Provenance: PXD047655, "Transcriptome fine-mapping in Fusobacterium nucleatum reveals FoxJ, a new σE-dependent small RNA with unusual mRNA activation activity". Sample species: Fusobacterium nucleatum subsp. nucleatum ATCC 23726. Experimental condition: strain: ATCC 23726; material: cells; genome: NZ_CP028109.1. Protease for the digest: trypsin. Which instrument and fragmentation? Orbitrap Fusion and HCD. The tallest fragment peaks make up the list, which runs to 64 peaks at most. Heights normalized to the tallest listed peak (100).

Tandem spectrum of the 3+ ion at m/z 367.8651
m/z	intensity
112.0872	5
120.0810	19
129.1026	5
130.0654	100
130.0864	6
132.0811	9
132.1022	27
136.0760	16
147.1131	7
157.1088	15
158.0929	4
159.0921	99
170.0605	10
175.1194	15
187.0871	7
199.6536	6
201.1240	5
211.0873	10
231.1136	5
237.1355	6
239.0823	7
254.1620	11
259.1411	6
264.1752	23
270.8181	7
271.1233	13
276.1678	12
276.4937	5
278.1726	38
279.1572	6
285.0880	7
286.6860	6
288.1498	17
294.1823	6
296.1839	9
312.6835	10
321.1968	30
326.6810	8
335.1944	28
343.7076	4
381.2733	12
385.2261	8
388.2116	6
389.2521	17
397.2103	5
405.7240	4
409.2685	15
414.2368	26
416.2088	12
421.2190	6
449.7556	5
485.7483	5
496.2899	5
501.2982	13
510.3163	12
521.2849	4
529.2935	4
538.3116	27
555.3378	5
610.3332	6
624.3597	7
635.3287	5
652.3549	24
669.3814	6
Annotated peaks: 132.1022 [y1], 157.1088 [b2(2+)], 555.3378 [b4], 278.1726 [b4(2+)], 669.3814 [b5], 335.1944 [b5(2+)], 485.7483 [b7(2+)], 296.1839 [b2-NH3], 409.2685 [b3-NH3], 538.3116 [b4-NH3], 652.3549 [b5-NH3], 326.6810 [b5-NH3(2+)], 112.0872 [immonium R-NH3], 159.0921 [immonium W]
Top hit: RRLENWDI - almost certain, 98%
Mods: none | Calculated mass: 1100.5727 Da | Mass error: +0.7 ppm | Intensity explained: 36% | Organism: Fusobacterium nucleatum | Precursor neutral mass: 1100.573 Da